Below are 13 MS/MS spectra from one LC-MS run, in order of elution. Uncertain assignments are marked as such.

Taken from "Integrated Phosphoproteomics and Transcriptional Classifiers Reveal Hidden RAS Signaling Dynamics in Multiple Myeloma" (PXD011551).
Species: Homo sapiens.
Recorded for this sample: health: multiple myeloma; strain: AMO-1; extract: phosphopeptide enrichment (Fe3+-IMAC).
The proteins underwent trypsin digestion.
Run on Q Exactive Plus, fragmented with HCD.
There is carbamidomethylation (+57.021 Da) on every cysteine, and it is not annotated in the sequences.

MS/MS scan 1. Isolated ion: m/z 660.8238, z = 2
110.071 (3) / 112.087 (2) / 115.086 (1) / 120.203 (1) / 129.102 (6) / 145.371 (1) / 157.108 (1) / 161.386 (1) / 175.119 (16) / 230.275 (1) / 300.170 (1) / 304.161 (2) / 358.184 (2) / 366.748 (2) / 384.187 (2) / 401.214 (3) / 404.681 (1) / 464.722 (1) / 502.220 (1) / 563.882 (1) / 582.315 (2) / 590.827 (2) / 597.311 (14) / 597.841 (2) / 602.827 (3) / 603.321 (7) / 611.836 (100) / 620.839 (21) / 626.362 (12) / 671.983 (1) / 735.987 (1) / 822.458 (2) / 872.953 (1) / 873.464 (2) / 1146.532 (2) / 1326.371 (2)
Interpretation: SGGRLGS[Phospho]PKPER (probable, 90%)
Explained peaks:
y1 175.119
y2 304.161
y3 401.214
y5 626.362
b4 358.184
b11 1146.532
y1-18 157.108
y3-17 384.187
b7-98 597.311
b9-98 822.458
precursor-98^2 611.836
immonium R-17 112.087

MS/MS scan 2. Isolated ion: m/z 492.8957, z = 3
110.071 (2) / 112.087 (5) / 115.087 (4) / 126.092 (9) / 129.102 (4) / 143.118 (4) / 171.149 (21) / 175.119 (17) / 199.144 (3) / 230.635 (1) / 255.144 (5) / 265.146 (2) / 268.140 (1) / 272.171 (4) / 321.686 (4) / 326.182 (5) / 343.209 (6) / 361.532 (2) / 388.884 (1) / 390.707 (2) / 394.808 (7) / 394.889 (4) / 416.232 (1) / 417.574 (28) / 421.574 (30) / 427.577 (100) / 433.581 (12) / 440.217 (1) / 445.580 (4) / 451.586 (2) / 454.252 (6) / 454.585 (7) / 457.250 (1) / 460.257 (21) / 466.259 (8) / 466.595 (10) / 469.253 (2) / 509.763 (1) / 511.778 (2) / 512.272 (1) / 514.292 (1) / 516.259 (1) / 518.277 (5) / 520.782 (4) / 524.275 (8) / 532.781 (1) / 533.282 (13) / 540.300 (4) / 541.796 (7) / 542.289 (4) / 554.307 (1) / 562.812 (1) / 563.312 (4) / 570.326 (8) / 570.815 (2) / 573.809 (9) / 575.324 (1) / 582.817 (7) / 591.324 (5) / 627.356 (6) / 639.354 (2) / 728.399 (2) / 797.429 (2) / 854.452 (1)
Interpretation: VVQRSS[Phospho]LS[Phospho]RER (likely, 70%); else VVQRS[Phospho]SLS[Phospho]RER (unlikely, 30%)
Explained peaks (first sequence):
y1 175.119
y3^2 230.635
b2 199.144
y4-98^2 265.146
y5-98^2 321.686
b6-98 639.354
a2 171.149
immonium R-17 112.087

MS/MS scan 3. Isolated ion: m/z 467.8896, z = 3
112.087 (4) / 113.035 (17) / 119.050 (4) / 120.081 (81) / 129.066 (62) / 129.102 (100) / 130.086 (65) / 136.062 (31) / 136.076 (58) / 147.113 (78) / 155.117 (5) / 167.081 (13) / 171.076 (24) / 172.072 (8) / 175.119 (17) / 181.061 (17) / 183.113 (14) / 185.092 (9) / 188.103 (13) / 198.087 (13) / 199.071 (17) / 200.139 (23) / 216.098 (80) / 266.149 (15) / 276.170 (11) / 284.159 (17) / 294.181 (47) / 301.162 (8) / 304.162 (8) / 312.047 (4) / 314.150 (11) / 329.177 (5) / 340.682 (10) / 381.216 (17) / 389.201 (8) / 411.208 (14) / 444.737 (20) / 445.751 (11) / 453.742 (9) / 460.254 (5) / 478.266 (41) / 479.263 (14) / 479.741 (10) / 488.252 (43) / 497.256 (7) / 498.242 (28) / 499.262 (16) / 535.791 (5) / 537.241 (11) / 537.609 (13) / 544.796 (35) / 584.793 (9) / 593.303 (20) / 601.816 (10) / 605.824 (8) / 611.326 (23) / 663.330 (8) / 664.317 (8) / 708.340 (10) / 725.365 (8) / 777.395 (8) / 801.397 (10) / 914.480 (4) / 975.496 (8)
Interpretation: TNLSGRQS[Phospho]PSFK (probable, 85%); else TNLS[Phospho]GRQSPSFK (unlikely, 15%)
Explained peaks (first sequence):
y1 147.113
y2 294.181
y3 381.216
y4 478.266
y9^2 537.241
b2 216.098
y1-18 129.102
y1-17 130.086
y2-18 276.170
y4-18 460.254
y8-98^2 444.737
y9-98 975.496
y9-98^2 488.252
y10-98^2 544.796
y11-98^2 601.816
b2-18 198.087
b2-17 199.071
b6-18 611.326
a2 188.103
internal PS-18 167.081
internal PS 185.092
internal SGR 301.162
immonium R-17 112.087
immonium F 120.081

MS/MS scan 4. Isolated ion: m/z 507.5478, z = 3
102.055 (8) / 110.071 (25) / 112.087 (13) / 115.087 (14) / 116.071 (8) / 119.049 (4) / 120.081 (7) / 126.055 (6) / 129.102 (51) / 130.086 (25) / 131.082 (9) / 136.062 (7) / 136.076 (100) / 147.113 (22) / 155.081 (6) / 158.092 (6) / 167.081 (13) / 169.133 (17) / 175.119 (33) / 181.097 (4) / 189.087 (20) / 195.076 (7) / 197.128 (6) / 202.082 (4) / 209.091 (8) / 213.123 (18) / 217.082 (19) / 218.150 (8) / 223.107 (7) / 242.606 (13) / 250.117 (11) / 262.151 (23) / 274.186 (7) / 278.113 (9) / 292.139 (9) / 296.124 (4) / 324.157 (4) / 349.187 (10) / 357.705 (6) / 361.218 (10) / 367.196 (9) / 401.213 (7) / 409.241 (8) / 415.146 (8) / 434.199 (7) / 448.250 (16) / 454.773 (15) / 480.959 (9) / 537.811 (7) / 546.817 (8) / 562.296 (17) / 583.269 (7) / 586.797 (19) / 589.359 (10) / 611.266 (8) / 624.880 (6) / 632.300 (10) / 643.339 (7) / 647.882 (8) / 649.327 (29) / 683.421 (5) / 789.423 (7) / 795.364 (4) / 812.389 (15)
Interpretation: SEES[Phospho]PVYSNSSVR (confident, 98%)
Explained peaks:
y1 175.119
y2 274.186
y3 361.218
y4 448.250
y5 562.296
y6 649.327
y7 812.389
b2 217.082
y1-17 158.092
y6-17 632.300
y7-17 795.364
b4-98 415.146
b6-98 611.266
a2 189.087
immonium E 102.055
immonium R-17 112.087
immonium Y 136.076

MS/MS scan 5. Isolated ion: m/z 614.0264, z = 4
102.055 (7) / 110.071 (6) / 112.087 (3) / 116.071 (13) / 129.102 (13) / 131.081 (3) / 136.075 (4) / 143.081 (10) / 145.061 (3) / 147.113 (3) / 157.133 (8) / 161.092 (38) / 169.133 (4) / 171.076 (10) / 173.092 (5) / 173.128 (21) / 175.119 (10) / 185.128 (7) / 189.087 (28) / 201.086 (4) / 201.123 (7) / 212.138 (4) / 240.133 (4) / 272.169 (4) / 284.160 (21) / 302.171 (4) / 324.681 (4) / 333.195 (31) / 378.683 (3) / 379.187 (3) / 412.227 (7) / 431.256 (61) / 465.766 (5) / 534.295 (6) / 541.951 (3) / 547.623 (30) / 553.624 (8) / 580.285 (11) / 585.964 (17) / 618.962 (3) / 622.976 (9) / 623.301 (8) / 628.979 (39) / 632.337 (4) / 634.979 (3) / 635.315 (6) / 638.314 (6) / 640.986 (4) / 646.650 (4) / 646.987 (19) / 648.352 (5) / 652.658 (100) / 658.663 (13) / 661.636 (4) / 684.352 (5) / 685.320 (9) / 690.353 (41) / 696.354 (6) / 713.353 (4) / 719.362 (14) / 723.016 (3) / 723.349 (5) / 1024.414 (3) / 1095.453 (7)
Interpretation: TSLAEDSCLGRHS[Phospho]PVPRPAS[Phospho]R (possible, 60%); else TSLAEDS[Phospho]CLGRHSPVPRPAS[Phospho]R (unlikely, 30%)
Explained peaks (first sequence):
y1 175.119
b2 189.087
b3 302.171
y4-98 412.227
y6-98^2 333.195
y8-98^2 431.256
b2-18 171.076
b3-18 284.160
a2 161.092
immonium E 102.055
immonium H 110.071
immonium R-17 112.087

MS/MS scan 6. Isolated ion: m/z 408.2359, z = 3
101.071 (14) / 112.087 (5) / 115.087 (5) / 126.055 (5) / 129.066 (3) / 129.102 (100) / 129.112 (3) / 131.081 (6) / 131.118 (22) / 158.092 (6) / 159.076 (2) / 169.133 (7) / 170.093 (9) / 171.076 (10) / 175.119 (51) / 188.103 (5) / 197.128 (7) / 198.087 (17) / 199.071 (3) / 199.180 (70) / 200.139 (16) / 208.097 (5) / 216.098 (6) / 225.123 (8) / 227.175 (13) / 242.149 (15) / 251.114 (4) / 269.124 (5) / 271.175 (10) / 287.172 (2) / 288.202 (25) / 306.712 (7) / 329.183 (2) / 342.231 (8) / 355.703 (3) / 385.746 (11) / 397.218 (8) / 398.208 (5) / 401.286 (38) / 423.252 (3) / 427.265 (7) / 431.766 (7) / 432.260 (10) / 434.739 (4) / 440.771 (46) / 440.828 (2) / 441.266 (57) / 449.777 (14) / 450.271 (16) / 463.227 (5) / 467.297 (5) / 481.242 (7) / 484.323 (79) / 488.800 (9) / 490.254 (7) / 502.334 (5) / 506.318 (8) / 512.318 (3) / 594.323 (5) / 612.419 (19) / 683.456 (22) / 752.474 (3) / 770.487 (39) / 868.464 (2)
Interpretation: LLQSAKT[Phospho]ILR (confident, 99%)
Explained peaks:
y1 175.119
y2 288.202
y3 401.286
y5^2 355.703
y7 868.464
y7^2 434.739
b2 227.175
y1-17 158.092
y2-17 271.175
y4-98 484.323
y5-98 612.419
y5-98^2 306.712
y6-98 683.456
y6-98^2 342.231
y7-98 770.487
y7-98^2 385.746
y8-98^2 449.777
y8-17^2 490.254
y9-98^2 506.318
a2 199.180
internal SA-28 131.081
internal SA 159.076
internal QS-28 188.103
internal QS-18 198.087
internal AK 200.139
internal QS 216.098
internal LQ 242.149
internal SAK 287.172
internal LQS 329.183
immonium Q 101.071
immonium R-17 112.087
immonium R 129.112

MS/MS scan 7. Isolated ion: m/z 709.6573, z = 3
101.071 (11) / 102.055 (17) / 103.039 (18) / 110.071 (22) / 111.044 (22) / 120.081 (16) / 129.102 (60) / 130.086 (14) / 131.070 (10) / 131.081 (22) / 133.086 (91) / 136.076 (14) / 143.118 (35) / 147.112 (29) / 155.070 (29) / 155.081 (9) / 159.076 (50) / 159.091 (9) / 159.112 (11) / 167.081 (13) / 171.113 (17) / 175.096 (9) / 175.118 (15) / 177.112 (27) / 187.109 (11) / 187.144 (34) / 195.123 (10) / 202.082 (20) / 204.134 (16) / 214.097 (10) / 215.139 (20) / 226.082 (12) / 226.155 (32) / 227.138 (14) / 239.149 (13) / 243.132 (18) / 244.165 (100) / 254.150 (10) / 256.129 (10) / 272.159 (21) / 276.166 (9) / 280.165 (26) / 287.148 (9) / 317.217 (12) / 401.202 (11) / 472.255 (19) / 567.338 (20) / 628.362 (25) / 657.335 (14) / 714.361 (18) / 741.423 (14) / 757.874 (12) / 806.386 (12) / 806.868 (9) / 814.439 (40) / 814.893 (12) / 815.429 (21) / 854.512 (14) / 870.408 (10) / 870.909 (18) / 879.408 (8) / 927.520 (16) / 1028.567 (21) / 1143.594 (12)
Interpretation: TGLENSNS[Phospho]TDTLWRPMPK (likely, 70%); else TGLENSNST[Phospho]DTLWRPMPK (unlikely, 25%)
Explained peaks (first sequence):
y1 147.112
y2 244.165
y4 472.255
y5 628.362
y6 814.439
y7 927.520
y8 1028.567
y9 1143.594
y13^2 806.868
b2 159.076
b3 272.159
b4 401.202
y1-18 129.102
y1-17 130.086
y2-18 226.155
y2-17 227.138
y11-98^2 657.335
y12-98^2 714.361
y13-98^2 757.874
y14-98^2 814.893
y15-98^2 879.408
b3-18 254.150
a2 131.081
immonium E 102.055
immonium W 159.091

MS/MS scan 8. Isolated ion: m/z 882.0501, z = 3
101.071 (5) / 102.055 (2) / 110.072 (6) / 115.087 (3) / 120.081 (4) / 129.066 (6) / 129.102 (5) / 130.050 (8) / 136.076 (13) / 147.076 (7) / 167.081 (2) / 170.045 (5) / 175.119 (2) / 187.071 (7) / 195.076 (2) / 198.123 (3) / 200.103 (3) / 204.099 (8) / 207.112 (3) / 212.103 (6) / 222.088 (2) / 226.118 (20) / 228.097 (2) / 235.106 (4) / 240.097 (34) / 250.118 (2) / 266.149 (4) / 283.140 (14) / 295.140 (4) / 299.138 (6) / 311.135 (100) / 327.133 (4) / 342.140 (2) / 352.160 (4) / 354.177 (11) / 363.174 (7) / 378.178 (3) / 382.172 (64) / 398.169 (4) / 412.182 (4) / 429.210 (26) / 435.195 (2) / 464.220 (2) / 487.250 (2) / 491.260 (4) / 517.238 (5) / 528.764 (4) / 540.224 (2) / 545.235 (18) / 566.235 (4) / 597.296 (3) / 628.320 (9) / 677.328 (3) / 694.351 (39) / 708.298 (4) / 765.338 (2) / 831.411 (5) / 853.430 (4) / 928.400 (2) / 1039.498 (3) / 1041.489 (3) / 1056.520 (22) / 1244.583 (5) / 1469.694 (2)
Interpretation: [Gln->pyro-Glu]-QQAAYYAQTS[Phospho]PQGMPQHPPAPQGQ (probable, 85%); else [Gln->pyro-Glu]-QQAAYYAQT[Phospho]SPQGMPQHPPAPQGQ (unlikely, 10%)
Explained peaks (first sequence):
y1 147.076
y2 204.099
y4 429.210
y6 597.296
y7 694.351
y8 831.411
y10 1056.520
y10^2 528.764
y12 1244.583
y14 1469.694
b2 240.097
b3 311.135
b4 382.172
b5 545.235
b6 708.298
y1-18 129.066
y1-17 130.050
y2-17 187.071
y4-17 412.182
y7-17 677.328
y10-17 1039.498
b2-18 222.088
a2 212.103
a3 283.140
a4 354.177
a5 517.238
internal PQ-28 198.123
internal QA 200.103
internal AY-28 207.112
internal PQ 226.118
internal AY 235.106
internal PPA 266.149
internal YY-28 299.138
internal YY 327.133
internal PQH 363.174
internal AYY 398.169
internal PPAPQ 491.260
internal PQHPPA 628.320
immonium Q 101.071
immonium H 110.072
immonium Y 136.076

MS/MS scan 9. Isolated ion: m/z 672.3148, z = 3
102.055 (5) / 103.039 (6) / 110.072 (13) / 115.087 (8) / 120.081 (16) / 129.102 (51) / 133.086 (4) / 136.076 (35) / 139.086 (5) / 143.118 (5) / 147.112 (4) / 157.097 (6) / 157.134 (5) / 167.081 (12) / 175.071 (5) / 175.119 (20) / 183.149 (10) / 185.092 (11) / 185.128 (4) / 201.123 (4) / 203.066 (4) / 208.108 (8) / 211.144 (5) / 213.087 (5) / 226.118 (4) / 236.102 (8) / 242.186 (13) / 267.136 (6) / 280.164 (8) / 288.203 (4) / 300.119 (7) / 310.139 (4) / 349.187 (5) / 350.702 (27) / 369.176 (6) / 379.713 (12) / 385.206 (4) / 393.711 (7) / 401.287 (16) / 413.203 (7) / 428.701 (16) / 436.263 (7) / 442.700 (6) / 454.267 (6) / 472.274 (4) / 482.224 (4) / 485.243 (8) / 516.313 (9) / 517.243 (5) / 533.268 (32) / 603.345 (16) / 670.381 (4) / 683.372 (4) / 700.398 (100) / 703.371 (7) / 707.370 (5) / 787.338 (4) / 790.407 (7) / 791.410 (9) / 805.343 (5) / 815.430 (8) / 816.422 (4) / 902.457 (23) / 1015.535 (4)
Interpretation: IKTEPS[Phospho]S[Phospho]PLSDPSDIIR (probable, 85%); else IKT[Phospho]EPSS[Phospho]PLSDPSDIIR (unlikely, 5%)
Explained peaks (first sequence):
y1 175.119
y2 288.203
y3 401.287
y4 516.313
y5 603.345
y6 700.398
y6^2 350.702
y7 815.430
y8 902.457
y9 1015.535
b2 242.186
b4 472.274
y6-17 683.372
b4-18 454.267
b7-98 805.343
internal SDP 300.119
internal PLSD 413.203
immonium E 102.055

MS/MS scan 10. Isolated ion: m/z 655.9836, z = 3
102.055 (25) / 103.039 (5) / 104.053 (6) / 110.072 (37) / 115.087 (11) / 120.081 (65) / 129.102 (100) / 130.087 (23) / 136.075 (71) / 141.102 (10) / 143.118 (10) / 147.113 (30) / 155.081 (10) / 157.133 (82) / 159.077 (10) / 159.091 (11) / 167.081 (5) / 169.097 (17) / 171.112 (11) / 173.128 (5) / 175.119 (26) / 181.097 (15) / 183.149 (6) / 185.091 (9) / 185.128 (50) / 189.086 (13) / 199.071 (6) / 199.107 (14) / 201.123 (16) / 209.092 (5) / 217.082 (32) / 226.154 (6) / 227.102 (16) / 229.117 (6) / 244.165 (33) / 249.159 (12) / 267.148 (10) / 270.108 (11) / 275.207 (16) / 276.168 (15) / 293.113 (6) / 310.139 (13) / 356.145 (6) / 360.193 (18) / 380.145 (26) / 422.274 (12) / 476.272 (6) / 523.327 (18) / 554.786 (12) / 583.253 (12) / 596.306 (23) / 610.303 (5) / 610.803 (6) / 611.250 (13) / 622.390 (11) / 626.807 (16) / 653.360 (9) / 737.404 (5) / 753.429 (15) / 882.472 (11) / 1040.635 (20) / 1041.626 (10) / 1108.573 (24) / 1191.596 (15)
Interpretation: LASEYLT[Phospho]PEEMVTFKK (confident, 98%)
Explained peaks:
y1 147.113
y2 275.207
y3 422.274
y4 523.327
y5 622.390
y6 753.429
y7 882.472
y9 1108.573
y9^2 554.786
b2 185.128
y1-18 129.102
y1-17 130.087
y10-98 1191.596
y10-98^2 596.306
a2 157.133
a3 244.165
internal AS 159.077
internal VT-28 173.128
internal SE-28 189.086
internal SE-18 199.071
internal PE-28 199.107
internal VT 201.123
internal PE-18 209.092
internal SE 217.082
internal PE 227.102
internal FK 276.168
internal EY 293.113
internal PEE 356.145
internal SEY 380.145
immonium E 102.055
immonium M 104.053
immonium F 120.081
immonium Y 136.075

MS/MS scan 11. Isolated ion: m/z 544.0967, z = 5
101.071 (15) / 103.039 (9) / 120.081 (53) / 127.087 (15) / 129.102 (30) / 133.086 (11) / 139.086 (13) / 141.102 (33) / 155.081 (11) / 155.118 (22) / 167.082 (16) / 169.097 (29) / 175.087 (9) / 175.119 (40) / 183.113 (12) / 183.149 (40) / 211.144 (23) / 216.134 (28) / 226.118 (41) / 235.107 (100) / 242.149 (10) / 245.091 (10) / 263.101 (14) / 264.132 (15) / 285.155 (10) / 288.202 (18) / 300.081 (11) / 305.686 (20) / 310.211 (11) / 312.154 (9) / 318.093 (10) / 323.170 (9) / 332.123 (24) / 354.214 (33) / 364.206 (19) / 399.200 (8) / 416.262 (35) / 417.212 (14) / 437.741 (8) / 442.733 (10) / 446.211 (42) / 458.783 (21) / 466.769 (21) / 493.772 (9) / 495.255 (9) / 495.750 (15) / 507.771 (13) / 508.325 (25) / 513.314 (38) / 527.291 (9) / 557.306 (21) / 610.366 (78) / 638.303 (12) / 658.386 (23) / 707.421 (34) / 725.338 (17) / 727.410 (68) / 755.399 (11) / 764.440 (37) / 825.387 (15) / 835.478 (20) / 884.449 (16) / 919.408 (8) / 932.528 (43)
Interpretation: SKS[Phospho]PPKVPIVIQDDSLPAGPPPQIR (probable, 95%); else S[Phospho]KSPPKVPIVIQDDSLPAGPPPQIR (unlikely, 5%)
Explained peaks (first sequence):
y1 175.119
y2 288.202
y3 416.262
y4 513.314
y5 610.366
y5^2 305.686
y6 707.421
y6^2 354.214
y7 764.440
y8 835.478
y9 932.528
y9^2 466.769
b2 216.134
b9^2 507.771
b10^2 557.306
b3-98 285.155
b9-98^2 458.783
b16-17^2 884.449
internal PAG 226.118
internal DDS-18 300.081
internal VPI 310.211
internal DDS 318.093
internal PPQ 323.170
immonium Q 101.071

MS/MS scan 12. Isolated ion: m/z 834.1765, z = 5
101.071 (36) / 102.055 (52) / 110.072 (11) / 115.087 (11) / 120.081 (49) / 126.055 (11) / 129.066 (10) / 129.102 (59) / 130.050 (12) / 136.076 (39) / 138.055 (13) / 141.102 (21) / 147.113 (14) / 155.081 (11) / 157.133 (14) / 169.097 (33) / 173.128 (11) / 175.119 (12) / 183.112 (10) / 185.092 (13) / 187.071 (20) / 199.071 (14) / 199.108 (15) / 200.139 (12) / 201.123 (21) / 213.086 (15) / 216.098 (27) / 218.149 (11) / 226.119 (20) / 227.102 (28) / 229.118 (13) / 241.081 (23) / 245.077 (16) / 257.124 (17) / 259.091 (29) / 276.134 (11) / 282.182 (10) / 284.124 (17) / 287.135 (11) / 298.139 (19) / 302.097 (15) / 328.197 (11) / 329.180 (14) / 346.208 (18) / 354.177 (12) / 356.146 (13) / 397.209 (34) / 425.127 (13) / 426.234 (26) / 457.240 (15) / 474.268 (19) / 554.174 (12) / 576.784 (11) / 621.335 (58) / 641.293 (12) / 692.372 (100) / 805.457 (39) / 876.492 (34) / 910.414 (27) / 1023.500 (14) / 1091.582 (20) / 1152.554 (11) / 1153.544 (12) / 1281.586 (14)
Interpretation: KAPEPEEEIEEVEESEDEGEDPALDS[Phospho]LSQAIAFQQAK (possible, 55%); else KAPEPEEEIEEVEES[Phospho]EDEGEDPALDSLSQAIAFQQAK (unlikely, 30%)
Explained peaks (first sequence):
y1 147.113
y2 218.149
y3 346.208
y4 474.268
y5 621.335
y6 692.372
y7 805.457
y8 876.492
y10 1091.582
b2 200.139
b4 426.234
b8 910.414
b9 1023.500
b11 1281.586
b11^2 641.293
y1-18 129.102
y2-17 201.123
y3-18 328.197
y3-17 329.180
y4-17 457.240
b2-17 183.112
internal AP-28 141.102
internal AP 169.097
internal DP-28 185.092
internal EG 187.071
internal PE-28 199.108
internal DP 213.086
internal SQ 216.098
internal PE 227.102
internal EV 229.118
internal EE-18 241.081
internal ED 245.077
internal QQ 257.124
internal EE 259.091
internal FQ 276.134
internal PAL 282.182
internal DPA 284.124
internal SQA 287.135
internal APE 298.139
internal DEG 302.097
internal EPE 356.146
internal DPAL 397.209
immonium Q 101.071
immonium E 102.055
immonium F 120.081

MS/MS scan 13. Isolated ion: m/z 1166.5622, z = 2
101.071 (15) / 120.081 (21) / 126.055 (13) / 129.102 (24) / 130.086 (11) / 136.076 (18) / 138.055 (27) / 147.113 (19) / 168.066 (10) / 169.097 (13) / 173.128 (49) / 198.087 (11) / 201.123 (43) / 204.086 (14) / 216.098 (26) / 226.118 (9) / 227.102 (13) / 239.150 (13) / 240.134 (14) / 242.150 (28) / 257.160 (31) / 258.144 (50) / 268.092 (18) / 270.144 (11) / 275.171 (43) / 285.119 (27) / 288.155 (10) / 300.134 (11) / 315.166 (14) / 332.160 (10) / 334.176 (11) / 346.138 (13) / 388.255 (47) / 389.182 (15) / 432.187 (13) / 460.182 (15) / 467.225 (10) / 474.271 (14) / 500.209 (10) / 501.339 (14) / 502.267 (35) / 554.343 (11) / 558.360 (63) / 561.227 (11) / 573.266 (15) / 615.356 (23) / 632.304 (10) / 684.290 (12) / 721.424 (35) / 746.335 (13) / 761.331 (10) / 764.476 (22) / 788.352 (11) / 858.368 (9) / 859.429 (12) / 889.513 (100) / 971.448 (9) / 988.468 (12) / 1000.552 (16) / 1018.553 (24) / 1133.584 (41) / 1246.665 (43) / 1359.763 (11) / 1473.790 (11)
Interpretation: SLSQS[Phospho]FENLLDEPAYGLIQK (probable, 95%)
Explained peaks:
y1 147.113
y2 275.171
y3 388.255
y4 501.339
y5 558.360
y6 721.424
y8 889.513
y9 1018.553
y10 1133.584
y11 1246.665
y13 1473.790
b2 201.123
b3 288.155
y1-18 129.102
y1-17 130.086
y2-18 257.160
y2-17 258.144
y9-18 1000.552
b3-18 270.144
b6-98 632.304
b9-98 988.468
a2 173.128
internal PA 169.097
internal SQ-18 198.087
internal SQ 216.098
internal EP 227.102
internal IQ 242.150
internal PAY 332.160
internal YGL 334.176
internal PAYG 389.182
internal PAYGL 502.267
immonium Q 101.071
immonium F 120.081
immonium Y 136.076